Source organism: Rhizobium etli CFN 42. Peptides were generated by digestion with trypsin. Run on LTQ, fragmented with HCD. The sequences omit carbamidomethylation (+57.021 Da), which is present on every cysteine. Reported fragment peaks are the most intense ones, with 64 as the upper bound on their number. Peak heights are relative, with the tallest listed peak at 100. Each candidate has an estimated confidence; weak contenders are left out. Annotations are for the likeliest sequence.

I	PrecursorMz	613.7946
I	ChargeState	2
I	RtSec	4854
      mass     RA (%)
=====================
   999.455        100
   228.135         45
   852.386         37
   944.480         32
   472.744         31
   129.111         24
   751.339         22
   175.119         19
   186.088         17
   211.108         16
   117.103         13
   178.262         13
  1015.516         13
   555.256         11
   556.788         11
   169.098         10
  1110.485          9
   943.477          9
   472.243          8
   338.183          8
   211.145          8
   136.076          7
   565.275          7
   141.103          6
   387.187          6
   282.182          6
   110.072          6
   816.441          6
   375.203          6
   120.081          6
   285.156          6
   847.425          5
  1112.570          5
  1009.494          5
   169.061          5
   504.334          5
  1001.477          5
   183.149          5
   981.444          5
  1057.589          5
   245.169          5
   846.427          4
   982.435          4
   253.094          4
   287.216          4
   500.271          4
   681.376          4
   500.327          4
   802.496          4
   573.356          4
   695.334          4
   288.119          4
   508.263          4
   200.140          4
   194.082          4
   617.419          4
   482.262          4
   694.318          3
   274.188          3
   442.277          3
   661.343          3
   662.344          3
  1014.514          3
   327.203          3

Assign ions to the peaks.
175.12 = y1 +R | 565.28 = y4 +NFE | 694.32 = y5 +E | 751.34 = y6 +G | 852.39 = y7 +T | 999.46 = y8 +F | 228.14 = b2 +VQ | 375.20 = b3 +F | 981.44 = y8-H2O | 982.44 = y8-NH3 | 1110.49 = y9-NH3 | 555.26 = y9-H2O^2 | 211.11 = b2-NH3 | 200.14 = a2 | 288.12 = internal TGE | 120.08 = immonium F

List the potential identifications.
VQFTGENFER
Posterior probability: 99%
Likely co-fragmented peptide: IPAPGQSAWAAR, 2+, precursor 612.83. Ions: 211.15 = b2 | 282.18 = b3 | 661.34 = y6 | 846.43 = y8 | 943.48 = y9 | 1014.51 = y10